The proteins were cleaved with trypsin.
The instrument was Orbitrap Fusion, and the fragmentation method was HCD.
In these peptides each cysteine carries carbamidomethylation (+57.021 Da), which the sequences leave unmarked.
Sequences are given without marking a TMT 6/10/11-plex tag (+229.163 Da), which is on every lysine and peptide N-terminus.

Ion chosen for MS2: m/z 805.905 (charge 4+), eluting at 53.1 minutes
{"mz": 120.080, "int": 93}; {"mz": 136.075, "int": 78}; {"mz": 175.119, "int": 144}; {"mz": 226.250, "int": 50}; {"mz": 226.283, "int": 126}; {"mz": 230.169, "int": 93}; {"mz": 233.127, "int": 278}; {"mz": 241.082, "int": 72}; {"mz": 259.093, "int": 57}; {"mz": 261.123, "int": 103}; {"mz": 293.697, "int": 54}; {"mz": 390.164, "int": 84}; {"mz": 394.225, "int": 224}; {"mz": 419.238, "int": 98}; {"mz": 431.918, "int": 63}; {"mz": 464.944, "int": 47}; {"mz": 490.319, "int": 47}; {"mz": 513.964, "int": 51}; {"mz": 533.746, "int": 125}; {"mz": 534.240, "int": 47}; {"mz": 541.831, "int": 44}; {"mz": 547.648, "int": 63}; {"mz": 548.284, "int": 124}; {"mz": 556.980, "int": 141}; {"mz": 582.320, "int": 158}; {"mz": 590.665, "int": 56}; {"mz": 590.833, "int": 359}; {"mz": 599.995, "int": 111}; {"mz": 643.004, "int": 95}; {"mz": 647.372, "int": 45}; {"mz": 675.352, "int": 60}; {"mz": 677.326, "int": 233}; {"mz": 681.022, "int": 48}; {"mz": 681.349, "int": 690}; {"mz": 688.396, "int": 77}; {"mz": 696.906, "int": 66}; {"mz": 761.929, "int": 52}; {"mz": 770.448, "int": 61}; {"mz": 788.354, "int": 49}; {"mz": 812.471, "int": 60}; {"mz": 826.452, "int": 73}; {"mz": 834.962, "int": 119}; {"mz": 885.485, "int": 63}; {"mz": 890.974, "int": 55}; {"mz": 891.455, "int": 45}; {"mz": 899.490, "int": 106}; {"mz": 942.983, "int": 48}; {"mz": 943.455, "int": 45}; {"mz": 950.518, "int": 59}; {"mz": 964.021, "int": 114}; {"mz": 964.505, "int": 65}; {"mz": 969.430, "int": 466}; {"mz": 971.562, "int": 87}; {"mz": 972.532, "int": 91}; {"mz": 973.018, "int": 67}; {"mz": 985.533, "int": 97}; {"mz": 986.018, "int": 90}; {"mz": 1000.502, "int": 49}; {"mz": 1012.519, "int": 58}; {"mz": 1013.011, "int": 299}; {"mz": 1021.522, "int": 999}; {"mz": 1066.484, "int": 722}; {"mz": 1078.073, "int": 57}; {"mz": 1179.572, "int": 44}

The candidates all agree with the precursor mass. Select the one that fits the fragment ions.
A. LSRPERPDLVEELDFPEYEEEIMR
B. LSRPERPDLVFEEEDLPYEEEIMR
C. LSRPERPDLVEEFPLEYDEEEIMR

B, i.e. LSRPERPDLVFEEEDLPYEEEIMR. Tally of matched b and y ions: 13 for A, 27 for B and 14 for C.

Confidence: very high
Interpreted peaks: 175.119: y1, 419.238: y3, 548.284: y4, 677.326: y5, 969.430: y7, 1066.484: y8, 533.746: y8(2+), 1179.572: y9, 293.697: b3(2+), 812.471: b5, 590.833: b8(2+), 394.225: b8(3+), 647.372: b9(2+), 431.918: b9(3+), 696.906: b10(2+), 464.944: b10(3+), 770.448: b11(2+), 513.964: b11(3+), 834.962: b12(2+), 556.980: b12(3+), 899.490: b13(2+), 599.995: b13(3+), 964.021: b14(2+), 643.004: b14(3+), 1021.522: b15(2+), 681.349: b15(3+), 1078.073: b16(2+), 788.354: y6-18, 582.320: b8-17(2+), 688.396: b10-17(2+), 761.929: b11-17(2+), 826.452: b12-17(2+), 890.974: b13-17(2+), 1012.519: b15-18(2+), 1013.011: b15-17(2+), 233.127: int. PY-28, 241.082: int. EE-18, 259.093: int. EE, 261.123: int. PY, 390.164: int. PYE, 120.080: immonium F, 136.075: immonium Y, 230.169: intact tag